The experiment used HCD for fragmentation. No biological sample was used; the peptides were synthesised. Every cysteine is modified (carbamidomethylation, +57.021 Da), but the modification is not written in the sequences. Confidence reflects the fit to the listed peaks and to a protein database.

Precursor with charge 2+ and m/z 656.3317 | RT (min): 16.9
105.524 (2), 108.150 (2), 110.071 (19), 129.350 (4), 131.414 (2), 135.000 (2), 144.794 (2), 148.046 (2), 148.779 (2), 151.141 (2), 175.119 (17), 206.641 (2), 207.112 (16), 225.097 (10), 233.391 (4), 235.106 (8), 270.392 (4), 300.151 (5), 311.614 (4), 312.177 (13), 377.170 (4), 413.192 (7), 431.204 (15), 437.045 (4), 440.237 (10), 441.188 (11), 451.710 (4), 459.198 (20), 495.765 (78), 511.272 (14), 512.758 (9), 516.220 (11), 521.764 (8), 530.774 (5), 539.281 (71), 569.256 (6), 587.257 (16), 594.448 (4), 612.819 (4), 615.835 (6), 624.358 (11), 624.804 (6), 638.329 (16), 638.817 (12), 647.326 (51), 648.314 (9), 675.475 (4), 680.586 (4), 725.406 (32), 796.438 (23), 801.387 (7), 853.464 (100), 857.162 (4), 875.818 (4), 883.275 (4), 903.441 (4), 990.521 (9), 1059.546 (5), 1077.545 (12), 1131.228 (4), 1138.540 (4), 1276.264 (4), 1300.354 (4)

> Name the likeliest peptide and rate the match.
SFSHGATLAQHR
Assignment confidence: firm

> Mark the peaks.
  175.119 y1
  312.177 y2
  440.237 y3
  511.272 y4
  624.358 y5
  725.406 y6
  796.438 y7
  853.464 y8
  990.521 y9
  495.765 y9++
  1077.545 y10
  539.281 y10++
  612.819 y11++
  235.106 b2
  459.198 b4
  516.220 b5
  587.257 b6
  801.387 b8
  1059.546 y10-H2O
  530.774 y10-NH3++
  441.188 b4-H2O
  207.112 a2
  431.204 a4
  647.326 parent-H2O++
  225.097 int(SH)
  110.071 Imm-H